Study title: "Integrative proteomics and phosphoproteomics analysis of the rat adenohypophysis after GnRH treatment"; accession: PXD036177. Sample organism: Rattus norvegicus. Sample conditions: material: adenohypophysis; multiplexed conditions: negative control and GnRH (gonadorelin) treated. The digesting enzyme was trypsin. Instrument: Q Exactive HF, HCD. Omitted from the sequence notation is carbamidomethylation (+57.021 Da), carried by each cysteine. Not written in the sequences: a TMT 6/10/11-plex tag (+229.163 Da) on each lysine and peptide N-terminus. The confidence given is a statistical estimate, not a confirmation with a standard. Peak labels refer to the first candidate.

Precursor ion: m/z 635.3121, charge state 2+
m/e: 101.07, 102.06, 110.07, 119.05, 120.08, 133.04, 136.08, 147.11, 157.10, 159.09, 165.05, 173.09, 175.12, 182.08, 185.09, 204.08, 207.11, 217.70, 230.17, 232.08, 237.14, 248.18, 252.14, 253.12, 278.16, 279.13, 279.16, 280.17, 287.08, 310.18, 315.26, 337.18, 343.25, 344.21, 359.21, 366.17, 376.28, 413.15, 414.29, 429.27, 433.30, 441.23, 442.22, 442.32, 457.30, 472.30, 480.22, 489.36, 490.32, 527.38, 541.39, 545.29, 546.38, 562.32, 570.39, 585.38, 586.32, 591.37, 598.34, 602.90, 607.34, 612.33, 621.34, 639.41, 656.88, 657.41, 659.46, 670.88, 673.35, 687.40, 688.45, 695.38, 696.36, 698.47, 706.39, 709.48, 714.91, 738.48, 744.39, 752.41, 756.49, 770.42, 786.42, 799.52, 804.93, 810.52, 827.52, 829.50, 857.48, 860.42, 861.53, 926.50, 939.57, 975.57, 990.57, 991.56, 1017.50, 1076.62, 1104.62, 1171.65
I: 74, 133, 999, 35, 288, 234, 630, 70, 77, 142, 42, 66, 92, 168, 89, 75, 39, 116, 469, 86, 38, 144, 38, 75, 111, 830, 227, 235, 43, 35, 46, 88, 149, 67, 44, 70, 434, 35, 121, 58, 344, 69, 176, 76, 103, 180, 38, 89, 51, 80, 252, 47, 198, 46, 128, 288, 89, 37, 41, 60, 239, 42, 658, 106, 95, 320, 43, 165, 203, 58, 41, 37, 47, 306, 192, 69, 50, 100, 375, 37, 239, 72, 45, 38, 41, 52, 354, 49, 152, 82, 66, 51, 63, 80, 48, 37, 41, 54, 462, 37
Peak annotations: immonium Q = 101.07, immonium E = 102.06, immonium C(cam) = 133.04, immonium Y = 136.08, immonium W = 159.09, y1 = 182.08, tag ion = 230.17, y2 = 253.12, b1 = 359.21, y3 = 413.15, b2 = 545.29, b3 = 673.35, b4 = 744.39, b5 = 857.48, b6 = 1017.50
Leading candidate: EWQALCAY
Assignment confidence: 80%
Lower-ranked matches: nothing close